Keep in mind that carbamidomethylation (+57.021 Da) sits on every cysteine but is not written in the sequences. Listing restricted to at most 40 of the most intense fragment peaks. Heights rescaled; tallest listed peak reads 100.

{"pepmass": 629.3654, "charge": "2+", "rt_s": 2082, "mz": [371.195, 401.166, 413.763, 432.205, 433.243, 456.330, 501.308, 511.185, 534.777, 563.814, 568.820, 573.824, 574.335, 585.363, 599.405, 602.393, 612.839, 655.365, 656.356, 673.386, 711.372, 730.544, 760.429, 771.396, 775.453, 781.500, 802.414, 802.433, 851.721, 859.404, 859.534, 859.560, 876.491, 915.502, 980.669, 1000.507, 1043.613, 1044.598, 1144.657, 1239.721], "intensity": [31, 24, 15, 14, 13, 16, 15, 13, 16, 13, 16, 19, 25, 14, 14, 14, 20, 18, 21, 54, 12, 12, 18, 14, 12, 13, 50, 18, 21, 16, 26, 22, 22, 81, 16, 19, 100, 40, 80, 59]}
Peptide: ITKLEQIYLH (about even) or ITKIEQIYLH (about even)
Explained peaks (first sequence):
673.386 → y5
802.414 → y6
915.502 → y7
1043.613 → y8
1144.657 → y9
456.330 → b4
585.363 → b5
413.763 → b7(2+)
656.356 → y5-17
563.814 → y9-18(2+)
371.195 → int LEQ

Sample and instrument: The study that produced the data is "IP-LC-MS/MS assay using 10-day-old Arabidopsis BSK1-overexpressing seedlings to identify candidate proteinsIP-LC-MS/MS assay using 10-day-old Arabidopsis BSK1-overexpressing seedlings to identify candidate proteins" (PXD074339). Source species: Arabidopsis thaliana. The sample: material: seedlings; time: 10 days; extract: anti-GFP immunoprecipitation. The digesting enzyme was trypsin. Mass spectrometer timsTOF Pro, fragmentation CID.